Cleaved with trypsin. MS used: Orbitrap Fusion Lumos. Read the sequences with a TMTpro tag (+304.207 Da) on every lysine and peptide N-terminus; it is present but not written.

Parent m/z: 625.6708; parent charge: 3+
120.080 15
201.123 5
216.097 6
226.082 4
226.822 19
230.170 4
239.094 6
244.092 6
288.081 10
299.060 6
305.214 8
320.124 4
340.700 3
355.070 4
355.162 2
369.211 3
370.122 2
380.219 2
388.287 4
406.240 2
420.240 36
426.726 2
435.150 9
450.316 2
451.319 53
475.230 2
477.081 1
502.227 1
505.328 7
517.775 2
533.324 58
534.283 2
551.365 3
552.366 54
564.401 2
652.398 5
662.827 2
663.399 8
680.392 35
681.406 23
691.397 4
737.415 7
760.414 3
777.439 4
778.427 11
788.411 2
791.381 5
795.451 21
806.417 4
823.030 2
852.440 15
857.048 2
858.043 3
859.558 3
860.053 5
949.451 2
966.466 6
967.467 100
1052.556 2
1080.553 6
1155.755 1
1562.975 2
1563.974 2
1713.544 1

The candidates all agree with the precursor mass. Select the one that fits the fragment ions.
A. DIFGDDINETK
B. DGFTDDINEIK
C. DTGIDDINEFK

Candidate A.

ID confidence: very high
Annotated peaks:
F immonium	120.080
int. NE-CO	216.097
int. NE-H2O	226.082
int. NE	244.092
int. GDD	288.081
whole tag	305.214
int. FGD	320.124
b1+	420.240
int. FGDD	435.150
y1+	451.319
a2+	505.328
b2+	533.324
y2+	552.366
a3+	652.398
y3-H2O+	663.399
b3+	680.392
y3+	681.406
b4+	737.415
y4-H2O+	777.439
y4-NH3+	778.427
y4+	795.451
b5+	852.440
b6-H2O+	949.451
b6+	967.467
a7+	1052.556
b7+	1080.553